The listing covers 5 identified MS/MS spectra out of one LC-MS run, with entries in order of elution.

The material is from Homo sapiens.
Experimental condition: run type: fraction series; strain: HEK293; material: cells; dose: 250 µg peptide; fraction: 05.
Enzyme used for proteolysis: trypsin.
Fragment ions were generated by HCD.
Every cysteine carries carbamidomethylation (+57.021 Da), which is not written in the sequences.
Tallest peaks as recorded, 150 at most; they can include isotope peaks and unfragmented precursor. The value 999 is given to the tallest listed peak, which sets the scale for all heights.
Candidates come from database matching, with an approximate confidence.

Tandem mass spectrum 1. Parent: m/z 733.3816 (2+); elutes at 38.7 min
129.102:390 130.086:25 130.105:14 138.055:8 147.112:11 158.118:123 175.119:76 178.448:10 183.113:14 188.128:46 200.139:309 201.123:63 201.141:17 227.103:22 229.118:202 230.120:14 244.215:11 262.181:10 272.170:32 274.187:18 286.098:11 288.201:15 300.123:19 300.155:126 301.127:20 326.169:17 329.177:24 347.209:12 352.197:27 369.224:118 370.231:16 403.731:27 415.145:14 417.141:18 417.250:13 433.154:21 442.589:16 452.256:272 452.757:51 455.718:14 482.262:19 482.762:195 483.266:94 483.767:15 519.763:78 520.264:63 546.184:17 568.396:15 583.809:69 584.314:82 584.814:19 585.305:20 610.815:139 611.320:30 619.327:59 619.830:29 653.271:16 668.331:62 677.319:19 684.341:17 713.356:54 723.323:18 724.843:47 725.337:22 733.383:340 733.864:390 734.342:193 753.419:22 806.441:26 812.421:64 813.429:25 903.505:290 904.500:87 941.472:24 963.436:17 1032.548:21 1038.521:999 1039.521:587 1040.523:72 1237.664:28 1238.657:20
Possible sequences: {"VEAKPEVQ[Deamidated]SQPPR": 0.90, "VEAKPEVQSQ[Deamidated]PPR": 0.05}
The fragments leave the site open.
Elemental formula: C63H104N18O22; Bonds covered: 10 of 12
Fragment annotation under the best match: y1 = 175.119; int AK = 200.139; a2 = 201.123; int AK iso1 = 201.141; int PE = 227.103; b2 = 229.118; b2 iso1 = 230.120; y2 = 272.170; b3 = 300.155; int PEV = 326.169; y3-NH3 = 352.197; y3 = 369.224; y3 iso1 = 370.231; y9 2+ = 519.763; y9 2+ iso1 = 520.264; y10 2+ = 583.809; y5 = 584.314; y11-NH3 2+ = 610.815; y11-NH3 2+ iso1 = 611.320; y11 2+ = 619.327; y11 2+ iso1 = 619.830; y6 = 713.356; precursor 2+ = 733.383; b7 = 753.419; y7 = 812.421; y7 iso1 = 813.429; y8 = 941.472; y9 = 1038.521; y9 iso1 = 1039.521; y9 iso2 = 1040.523; y11 = 1237.664; y11 iso1 = 1238.657

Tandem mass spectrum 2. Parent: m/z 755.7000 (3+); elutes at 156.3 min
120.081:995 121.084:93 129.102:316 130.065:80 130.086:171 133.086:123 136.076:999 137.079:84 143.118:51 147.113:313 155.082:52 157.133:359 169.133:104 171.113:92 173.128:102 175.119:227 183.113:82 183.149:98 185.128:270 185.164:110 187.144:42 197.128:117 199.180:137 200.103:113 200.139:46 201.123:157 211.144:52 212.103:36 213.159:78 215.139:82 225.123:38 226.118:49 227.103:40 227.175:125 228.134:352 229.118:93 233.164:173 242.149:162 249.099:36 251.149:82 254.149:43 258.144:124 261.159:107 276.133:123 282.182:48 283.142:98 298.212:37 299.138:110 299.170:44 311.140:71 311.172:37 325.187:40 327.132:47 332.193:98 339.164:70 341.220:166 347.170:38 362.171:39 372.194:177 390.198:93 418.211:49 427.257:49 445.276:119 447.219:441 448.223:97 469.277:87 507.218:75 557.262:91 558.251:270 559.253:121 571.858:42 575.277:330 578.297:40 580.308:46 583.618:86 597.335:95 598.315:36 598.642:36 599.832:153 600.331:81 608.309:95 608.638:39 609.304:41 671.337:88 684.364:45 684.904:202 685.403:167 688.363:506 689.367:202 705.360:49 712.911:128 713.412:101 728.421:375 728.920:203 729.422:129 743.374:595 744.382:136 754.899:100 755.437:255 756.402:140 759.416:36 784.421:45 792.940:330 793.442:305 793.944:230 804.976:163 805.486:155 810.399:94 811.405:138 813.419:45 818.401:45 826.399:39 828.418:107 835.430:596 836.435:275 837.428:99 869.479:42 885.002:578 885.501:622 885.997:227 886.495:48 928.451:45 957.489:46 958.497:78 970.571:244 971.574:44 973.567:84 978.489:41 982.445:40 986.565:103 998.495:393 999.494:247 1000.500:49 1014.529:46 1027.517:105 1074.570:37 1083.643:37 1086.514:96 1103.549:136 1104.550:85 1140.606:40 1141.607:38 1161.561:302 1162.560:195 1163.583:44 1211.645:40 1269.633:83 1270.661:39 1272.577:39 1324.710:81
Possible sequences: {"LNLQQSGSFQYYFLQGNEK as its M+1 isotope": 0.90}
Elemental formula: C103H150N26O32; Bonds covered: 14 of 18
Fragment annotation: F immonium = 120.081; F immonium iso1 = 121.084; y1-H2O = 129.102; y1-NH3 = 130.086; Y immonium = 136.076; Y immonium iso1 = 137.079; y1 = 147.113; a2 = 200.139; b2 = 228.134; int FL-CO = 233.164; int LQ = 242.149; y2-H2O = 258.144; int FL = 261.159; int FQ = 276.133; int YF-CO = 283.142; int YY-CO = 299.138; int LQG = 299.170; int YF = 311.140; int YY = 327.132; b3 = 341.220; y3 = 390.198; y4 = 447.219; y4 iso1 = 448.223; b4 = 469.277; y5-H2O = 557.262; y5-NH3 = 558.251; y5-NH3 iso1 = 559.253; y5 = 575.277; b5-NH3 = 580.308; b5 = 597.335; y6-NH3 = 671.337; b6 = 684.364; y6 = 688.363; y6 iso1 = 689.367; y7-NH3 = 818.401; b8 = 828.418; y7 = 835.430; y7 iso1 = 836.435; y8 = 998.495; y8 iso1 = 999.494; y8 iso2 = 1000.500; b10-NH3 = 1086.514; b10 = 1103.549; b10 iso1 = 1104.550; y9 = 1161.561; y9 iso1 = 1162.560; y10-NH3 = 1272.577

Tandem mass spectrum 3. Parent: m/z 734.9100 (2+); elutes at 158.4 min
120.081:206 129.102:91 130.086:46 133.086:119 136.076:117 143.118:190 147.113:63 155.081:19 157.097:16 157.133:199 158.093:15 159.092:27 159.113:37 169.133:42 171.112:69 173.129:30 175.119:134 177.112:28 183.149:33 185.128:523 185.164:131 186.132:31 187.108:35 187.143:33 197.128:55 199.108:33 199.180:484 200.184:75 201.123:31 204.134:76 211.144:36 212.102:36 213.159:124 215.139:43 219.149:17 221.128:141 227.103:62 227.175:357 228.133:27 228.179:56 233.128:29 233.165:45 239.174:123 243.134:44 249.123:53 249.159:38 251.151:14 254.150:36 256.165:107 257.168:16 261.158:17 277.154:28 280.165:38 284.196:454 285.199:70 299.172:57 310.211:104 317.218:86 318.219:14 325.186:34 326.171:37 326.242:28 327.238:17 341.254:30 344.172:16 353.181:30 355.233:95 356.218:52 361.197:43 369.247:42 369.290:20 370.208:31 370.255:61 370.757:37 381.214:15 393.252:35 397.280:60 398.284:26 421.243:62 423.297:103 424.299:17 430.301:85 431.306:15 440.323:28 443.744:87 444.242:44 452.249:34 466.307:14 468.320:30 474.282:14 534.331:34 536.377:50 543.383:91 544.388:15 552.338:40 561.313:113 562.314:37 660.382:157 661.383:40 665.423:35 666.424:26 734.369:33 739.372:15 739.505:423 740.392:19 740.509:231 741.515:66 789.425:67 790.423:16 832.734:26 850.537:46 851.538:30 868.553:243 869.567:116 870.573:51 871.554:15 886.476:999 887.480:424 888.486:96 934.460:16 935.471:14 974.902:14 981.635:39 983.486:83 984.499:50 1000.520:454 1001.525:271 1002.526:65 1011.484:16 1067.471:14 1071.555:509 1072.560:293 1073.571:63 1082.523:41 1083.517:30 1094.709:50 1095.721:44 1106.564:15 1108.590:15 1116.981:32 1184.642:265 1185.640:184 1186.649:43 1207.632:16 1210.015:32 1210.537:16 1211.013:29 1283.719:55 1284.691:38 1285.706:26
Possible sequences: {"ALVLANPEVSLWR as its M+1 isotope": 0.90}
Elemental formula: C68H110N18O18; Bonds covered: 11 of 12
Fragment annotation: a2 = 157.133; y1-NH3 = 158.093; W immonium = 159.092; int VS-CO = 159.113; int SL-CO = 173.129; y1 = 175.119; b2 = 185.128; int LV-CO = 185.164; b2 iso1 = 186.132; int VS = 187.108; int PE-CO = 199.108; int SL = 201.123; int NP = 212.102; int LV = 213.159; int PE = 227.103; b3 = 284.196; b3 iso1 = 285.199; int LAN = 299.172; int PEV = 326.171; int LVL = 326.242; y2-NH3 = 344.172; y2 = 361.197; b4 = 397.280; b4 iso1 = 398.284; a5 = 440.323; y7 2+ = 443.744; y7 2+ iso1 = 444.242; b5 = 468.320; y3 = 474.282; y4 = 561.313; y4 iso1 = 562.314; y5 = 660.382; y5 iso1 = 661.383; y6 = 789.425; y6 iso1 = 790.423; y7 = 886.476; y7 iso1 = 887.480; y7 iso2 = 888.486; y8-NH3 = 983.486; y8 = 1000.520; y8 iso1 = 1001.525; y8 iso2 = 1002.526; y9 = 1071.555; y9 iso1 = 1072.560; y9 iso2 = 1073.571; y10 = 1184.642; y10 iso1 = 1185.640; y10 iso2 = 1186.649; y11 = 1283.719

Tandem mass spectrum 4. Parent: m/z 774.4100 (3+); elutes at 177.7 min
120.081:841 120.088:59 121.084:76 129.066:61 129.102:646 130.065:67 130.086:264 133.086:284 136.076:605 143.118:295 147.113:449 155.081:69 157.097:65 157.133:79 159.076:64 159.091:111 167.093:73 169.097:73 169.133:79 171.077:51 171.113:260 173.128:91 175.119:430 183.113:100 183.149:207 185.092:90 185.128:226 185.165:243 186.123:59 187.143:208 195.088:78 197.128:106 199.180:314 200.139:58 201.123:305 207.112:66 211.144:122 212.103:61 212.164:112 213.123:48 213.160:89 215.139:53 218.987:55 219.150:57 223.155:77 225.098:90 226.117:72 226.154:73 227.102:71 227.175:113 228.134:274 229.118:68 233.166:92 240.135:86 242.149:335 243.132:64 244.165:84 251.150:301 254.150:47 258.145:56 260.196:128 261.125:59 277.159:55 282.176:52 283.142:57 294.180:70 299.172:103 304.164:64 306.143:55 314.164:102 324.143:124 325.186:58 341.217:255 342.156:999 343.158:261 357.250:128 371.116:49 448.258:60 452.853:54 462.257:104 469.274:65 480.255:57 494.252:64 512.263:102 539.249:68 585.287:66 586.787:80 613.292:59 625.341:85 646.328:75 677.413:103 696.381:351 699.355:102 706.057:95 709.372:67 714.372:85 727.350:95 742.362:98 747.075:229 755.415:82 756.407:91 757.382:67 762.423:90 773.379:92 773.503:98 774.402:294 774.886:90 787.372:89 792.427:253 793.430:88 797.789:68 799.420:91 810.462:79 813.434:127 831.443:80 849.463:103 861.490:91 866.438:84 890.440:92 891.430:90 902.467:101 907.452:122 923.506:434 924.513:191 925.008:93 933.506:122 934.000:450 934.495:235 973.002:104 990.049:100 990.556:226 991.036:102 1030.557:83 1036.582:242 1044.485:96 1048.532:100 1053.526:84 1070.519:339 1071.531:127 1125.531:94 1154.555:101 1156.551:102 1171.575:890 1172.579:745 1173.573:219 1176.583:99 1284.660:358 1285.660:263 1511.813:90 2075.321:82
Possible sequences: {"FGHLGLAINLITYDDRFNLK as its M+1 isotope": 0.85}
Elemental formula: C108H166N28O29; Bonds covered: 16 of 19
Fragment annotation: F immonium = 120.081; F immonium iso1 = 121.084; y1-H2O = 129.102; y1-NH3 = 130.086; Y immonium = 136.076; int LG-CO = 143.118; y1 = 147.113; int LA-CO = 157.133; int GH-CO = 167.093; int LG = 171.113; int LA = 185.128; int IT-CO = 187.143; int GH = 195.088; int IT-H2O = 197.128; int LI-CO = 199.180; int IN-CO = 200.139; int IT = 215.139; int HL-CO = 223.155; int LI = 227.175; int IN = 228.134; int GLA = 242.149; int HL = 251.150; y2 = 260.196; int AIN = 299.172; a3 = 314.164; b3-H2O = 324.143; int INL = 341.217; b3 = 342.156; b3 iso1 = 343.158; b9 2+ = 462.257; b5-H2O = 494.252; b5 = 512.263; b6 = 625.341; y5 = 677.413; b7 = 696.381; y18 3+ = 706.057; y12 2+ = 756.407; y6 = 792.427; y6 iso1 = 793.430; b15-H2O 2+ = 813.434; y7-NH3 = 890.440; y7 = 907.452; b9 = 923.506; b9 iso1 = 924.513; y16 2+ = 933.506; y16 2+ iso1 = 934.000; y16 2+ iso2 = 934.495; y17 2+ = 990.049; y17 2+ iso1 = 990.556; b10 = 1036.582; y8 = 1070.519; y8 iso1 = 1071.531; y9-NH3 = 1154.555; y9 = 1171.575; y9 iso1 = 1172.579; y9 iso2 = 1173.573; y10 = 1284.660; y10 iso1 = 1285.660; y12 = 1511.813

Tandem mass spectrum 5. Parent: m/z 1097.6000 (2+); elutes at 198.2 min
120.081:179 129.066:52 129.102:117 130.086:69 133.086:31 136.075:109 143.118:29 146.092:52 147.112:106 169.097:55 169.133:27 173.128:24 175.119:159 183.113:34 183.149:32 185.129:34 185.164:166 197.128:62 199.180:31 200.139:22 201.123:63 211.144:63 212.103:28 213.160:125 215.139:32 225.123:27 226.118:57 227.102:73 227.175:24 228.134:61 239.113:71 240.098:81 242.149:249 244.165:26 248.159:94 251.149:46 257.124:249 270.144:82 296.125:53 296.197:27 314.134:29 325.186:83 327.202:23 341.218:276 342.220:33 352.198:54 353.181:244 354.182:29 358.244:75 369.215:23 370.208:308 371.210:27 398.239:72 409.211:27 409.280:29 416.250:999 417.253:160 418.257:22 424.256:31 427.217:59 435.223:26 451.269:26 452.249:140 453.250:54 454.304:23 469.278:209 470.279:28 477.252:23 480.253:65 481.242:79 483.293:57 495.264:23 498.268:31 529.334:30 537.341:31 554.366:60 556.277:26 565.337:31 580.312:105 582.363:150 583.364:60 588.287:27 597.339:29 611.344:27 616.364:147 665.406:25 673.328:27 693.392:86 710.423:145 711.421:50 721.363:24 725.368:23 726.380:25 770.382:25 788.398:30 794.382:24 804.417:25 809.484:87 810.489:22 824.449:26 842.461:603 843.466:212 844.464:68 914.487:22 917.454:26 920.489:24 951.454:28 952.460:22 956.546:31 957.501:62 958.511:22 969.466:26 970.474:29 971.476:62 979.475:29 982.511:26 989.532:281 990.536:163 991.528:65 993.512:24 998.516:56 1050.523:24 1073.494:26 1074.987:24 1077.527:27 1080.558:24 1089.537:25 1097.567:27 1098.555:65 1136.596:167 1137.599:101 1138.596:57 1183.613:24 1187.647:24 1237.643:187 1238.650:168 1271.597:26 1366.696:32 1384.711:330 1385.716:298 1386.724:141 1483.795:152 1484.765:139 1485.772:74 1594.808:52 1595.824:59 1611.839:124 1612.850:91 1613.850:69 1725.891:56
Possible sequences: {"VLQQLQVFTFFPESLPATK as its M+1 isotope": 0.90}
Elemental formula: C105H161N23O28; Bonds covered: 15 of 18
Fragment annotation: F immonium = 120.081; y1-H2O = 129.102; y1-NH3 = 130.086; y1 = 147.112; int PA = 169.097; int SL-CO = 173.128; int SL-H2O = 183.113; int LP-CO = 183.149; a2 = 185.164; int QV-CO = 200.139; int SL = 201.123; int LP = 211.144; b2 = 213.160; int PE = 227.102; int QV = 228.134; int LQ = 242.149; y2 = 248.159; int QQ = 257.124; int PAT = 270.144; int PES-H2O = 296.125; int PES = 314.134; b3 = 341.218; b3 iso1 = 342.220; int SLPA = 369.215; int LQQ = 370.208; int LQQ iso1 = 371.210; y4-H2O = 398.239; y4 = 416.250; y4 iso1 = 417.253; y4 iso2 = 418.257; int PESL = 427.217; b4-H2O = 451.269; b4-NH3 = 452.249; b4-NH3 iso1 = 453.250; b4 = 469.278; b4 iso1 = 470.279; int LQQL = 483.293; y9 2+ = 495.264; int QQLQ = 498.268; y5 = 529.334; a5 = 554.366; b5-NH3 = 565.337; b5 = 582.363; b5 iso1 = 583.364; y6 = 616.364; b6-NH3 = 693.392; b6 = 710.423; b6 iso1 = 711.421; b7 = 809.484; b7 iso1 = 810.489; y8-H2O = 824.449; y8 = 842.461; y8 iso1 = 843.466; y8 iso2 = 844.464; b8 = 956.546; y17-NH3 2+ = 982.511; y9 = 989.532; y9 iso1 = 990.536; y10 = 1136.596; y10 iso1 = 1137.599; y10 iso2 = 1138.596; b10-NH3 = 1187.647; y11 = 1237.643; y11 iso1 = 1238.650; y12-H2O = 1366.696; y12 = 1384.711; y12 iso1 = 1385.716; y12 iso2 = 1386.724; y13 = 1483.795; y14-NH3 = 1594.808; y14-NH3 iso1 = 1595.824; y14 = 1611.839; y14 iso1 = 1612.850; y14 iso2 = 1613.850